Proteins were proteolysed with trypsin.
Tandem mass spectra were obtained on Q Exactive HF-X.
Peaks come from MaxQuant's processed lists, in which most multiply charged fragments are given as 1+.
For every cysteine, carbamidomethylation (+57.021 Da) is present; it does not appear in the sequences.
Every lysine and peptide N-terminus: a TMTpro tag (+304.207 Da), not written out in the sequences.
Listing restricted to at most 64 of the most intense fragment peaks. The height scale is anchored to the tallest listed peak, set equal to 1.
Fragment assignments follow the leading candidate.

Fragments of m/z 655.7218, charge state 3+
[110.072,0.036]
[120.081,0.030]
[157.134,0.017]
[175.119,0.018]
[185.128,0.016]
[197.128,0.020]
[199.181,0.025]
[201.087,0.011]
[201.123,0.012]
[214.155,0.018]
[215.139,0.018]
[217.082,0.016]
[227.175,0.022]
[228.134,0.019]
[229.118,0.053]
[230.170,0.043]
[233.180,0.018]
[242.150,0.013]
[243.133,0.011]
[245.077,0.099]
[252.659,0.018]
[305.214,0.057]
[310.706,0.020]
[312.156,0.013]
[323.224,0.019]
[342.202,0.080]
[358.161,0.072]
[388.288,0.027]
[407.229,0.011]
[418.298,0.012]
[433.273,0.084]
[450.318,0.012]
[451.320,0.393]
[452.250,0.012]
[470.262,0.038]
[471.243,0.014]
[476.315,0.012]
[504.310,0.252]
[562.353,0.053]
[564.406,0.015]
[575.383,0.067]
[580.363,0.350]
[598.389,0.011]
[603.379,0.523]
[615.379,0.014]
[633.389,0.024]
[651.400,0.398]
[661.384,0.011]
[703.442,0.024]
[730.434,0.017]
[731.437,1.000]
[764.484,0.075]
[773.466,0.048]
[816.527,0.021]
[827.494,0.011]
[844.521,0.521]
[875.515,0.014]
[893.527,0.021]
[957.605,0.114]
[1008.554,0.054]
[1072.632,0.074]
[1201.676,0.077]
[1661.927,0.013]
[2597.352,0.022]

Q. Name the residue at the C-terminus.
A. Lysine, i.e. K.

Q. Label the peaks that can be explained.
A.
ion	m/z
y1	451.32
y2	580.36
y3	651.40
y4	764.48
y5	893.53
y6	1008.55
b1	433.27
b2	504.31
b3	603.38
b4	731.44
b5	844.52
b6	957.61
b7	1072.63
b8	1201.68
y2-H2O	562.35
y3-H2O	633.39
y5-H2O	875.52
b5-NH3	827.49
a2	476.32
a3	575.38
a4	703.44
a5	816.53
int(LA-CO)	157.13
int(LA)	185.13
int(IL-CO)	199.18
int(AE)	201.09
int(LD-CO)	201.12
int(QI-CO)	214.16
int(EL-CO)	215.14
int(DE-CO)	217.08
int(IL)	227.18
int(VQ)	228.13
int(LD)	229.12
int(QI)	242.15
int(EL)	243.13
int(DE)	245.08
int(ILD)	342.20
int(LDE)	358.16
int(QILD)	470.26
int(ILDE)	471.24
cleaved tag	305.21

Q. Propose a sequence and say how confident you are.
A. QAVQILDELAEK
Certainty: 0.99
Alternative assignments: none in contention

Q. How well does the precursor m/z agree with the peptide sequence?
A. Computed m/z 655.7219, giving -0.2 ppm error.

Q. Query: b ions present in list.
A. b1, b2, b3, b4, b5, b6, b7 and b8.

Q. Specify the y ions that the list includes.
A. y1, y2, y3, y4, y5 and y6.